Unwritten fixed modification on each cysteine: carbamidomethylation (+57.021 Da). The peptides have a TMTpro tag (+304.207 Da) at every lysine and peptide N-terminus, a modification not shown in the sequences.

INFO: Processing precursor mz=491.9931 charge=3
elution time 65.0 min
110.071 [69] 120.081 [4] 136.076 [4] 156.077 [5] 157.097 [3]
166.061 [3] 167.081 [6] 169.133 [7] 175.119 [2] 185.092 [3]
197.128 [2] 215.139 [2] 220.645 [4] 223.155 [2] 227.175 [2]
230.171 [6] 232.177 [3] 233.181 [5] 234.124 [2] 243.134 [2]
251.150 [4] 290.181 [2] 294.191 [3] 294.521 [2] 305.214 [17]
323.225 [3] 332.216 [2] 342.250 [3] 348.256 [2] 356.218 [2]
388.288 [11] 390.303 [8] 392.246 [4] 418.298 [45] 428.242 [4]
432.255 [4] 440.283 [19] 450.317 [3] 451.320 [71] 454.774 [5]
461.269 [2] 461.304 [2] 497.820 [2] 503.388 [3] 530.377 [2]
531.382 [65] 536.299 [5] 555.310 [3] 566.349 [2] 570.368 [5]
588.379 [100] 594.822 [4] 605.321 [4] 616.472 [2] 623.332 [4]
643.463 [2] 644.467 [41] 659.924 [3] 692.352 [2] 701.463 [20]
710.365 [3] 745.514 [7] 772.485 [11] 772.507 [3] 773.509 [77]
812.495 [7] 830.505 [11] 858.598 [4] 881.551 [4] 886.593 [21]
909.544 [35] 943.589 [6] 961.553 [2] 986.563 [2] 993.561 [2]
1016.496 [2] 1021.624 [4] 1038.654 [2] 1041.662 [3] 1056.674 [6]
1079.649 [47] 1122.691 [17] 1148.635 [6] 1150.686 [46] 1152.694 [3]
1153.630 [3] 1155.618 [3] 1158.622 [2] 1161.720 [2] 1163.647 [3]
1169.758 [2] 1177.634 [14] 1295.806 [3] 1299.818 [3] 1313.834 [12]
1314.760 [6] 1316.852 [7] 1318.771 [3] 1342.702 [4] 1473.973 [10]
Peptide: IIIELHK
Confidence: confident, 99%
Precursor mass error: -0.1 ppm
Bond coverage: 6 of 6
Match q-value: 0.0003
Source protein: Transformation/transcription domain-associated protein (Trrap, A0ABK0M266)
Position in protein: 135-141
Measured neutral mass: 1472.957 Da
What each peak is: 110.071 is Imm-H, 215.139 is int(IE-CO), 223.155 is int(LH-CO), 227.175 is int(II), 243.134 is int(IE), 251.150 is int(LH), 305.214 is cleaved tag, 356.218 is int(IIE), 390.303 is a_1, 418.298 is b_1, 451.320 is y_1, 503.388 is a_2, 531.382 is b_2, 570.368 is y_2-H2O, 588.379 is y_2, 616.472 is a_3, 644.467 is b_3, 701.463 is y_3, 745.514 is a_4, 773.509 is b_4, 812.495 is y_4-H2O, 830.505 is y_4, 858.598 is a_5, 886.593 is b_5, 943.589 is y_5, 1038.654 is y_6-H2O, 1056.674 is y_6, 1473.973 is precursor

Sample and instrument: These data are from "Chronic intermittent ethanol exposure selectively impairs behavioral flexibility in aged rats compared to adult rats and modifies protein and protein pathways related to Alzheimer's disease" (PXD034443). Derived from Rattus norvegicus. Sample details: material: hippocampus; time: aged (70 weeks old at start); tmt mix: ethanol gavage and water gavage rats; fraction: 16. Cleavage enzyme: trypsin. Mass spectrometer: Q Exactive HF.